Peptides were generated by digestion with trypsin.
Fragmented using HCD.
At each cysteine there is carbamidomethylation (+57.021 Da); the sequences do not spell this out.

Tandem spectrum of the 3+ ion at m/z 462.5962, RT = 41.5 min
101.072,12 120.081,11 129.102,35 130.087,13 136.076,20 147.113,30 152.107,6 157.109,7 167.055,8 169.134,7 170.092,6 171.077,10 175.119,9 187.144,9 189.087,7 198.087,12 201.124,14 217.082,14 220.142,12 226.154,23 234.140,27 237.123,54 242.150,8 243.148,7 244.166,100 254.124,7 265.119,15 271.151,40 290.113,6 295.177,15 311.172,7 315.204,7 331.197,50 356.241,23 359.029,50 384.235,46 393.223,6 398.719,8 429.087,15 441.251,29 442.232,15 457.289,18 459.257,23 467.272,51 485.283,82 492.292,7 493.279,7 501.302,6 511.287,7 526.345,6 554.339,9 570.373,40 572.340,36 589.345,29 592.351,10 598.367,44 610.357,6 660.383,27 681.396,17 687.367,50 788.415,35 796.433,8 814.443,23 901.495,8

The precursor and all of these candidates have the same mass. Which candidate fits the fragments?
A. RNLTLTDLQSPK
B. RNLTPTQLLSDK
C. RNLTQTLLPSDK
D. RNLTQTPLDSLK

(A)

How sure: almost certain
Marked peaks: {"y2": 244.166, "b4": 485.283, "b4-H2O": 467.272, "y6": 687.367, "y3": 331.197, "b3": 384.235, "b5": 598.367, "a5": 570.373, "b2": 271.151, "y5": 572.340, "y1-H2O": 129.102, "y7": 788.415, "y1": 147.113, "b4-H2O++": 234.140, "a3": 356.241, "b7": 814.443, "y2-H2O": 226.154, "y4": 459.257, "a4": 457.289, "y4-NH3": 442.232, "TD internal": 217.082, "y1-NH3": 130.087, "imm(Q)": 101.072, "b7-H2O": 796.433, "y8": 901.495, "LQ internal": 242.150, "b7-H2O++": 398.719, "b4++": 243.148, "b2-NH3": 254.124, "TD-CO internal": 189.087}